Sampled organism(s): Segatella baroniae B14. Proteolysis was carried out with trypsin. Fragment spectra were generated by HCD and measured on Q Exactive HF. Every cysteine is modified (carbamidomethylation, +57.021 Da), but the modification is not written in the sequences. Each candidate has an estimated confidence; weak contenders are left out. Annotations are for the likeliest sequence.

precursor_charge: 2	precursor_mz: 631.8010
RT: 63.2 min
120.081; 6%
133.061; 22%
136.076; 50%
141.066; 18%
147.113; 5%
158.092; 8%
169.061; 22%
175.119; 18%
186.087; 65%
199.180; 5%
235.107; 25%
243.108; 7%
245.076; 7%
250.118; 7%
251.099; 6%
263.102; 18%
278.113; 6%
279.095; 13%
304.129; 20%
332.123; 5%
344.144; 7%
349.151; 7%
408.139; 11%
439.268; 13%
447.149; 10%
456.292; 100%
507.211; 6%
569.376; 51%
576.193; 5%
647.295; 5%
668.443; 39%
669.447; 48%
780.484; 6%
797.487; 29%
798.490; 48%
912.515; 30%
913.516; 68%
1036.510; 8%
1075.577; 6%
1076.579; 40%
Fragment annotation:
  120.081 imm F
  133.061 y1
  235.107 a2
  263.102 b2
  647.295 b6
Possible peptides:
1. DFVDGLQNQIN | 0.45
2. something unlisted | 0.55
Measured neutral mass: 1261.587 Da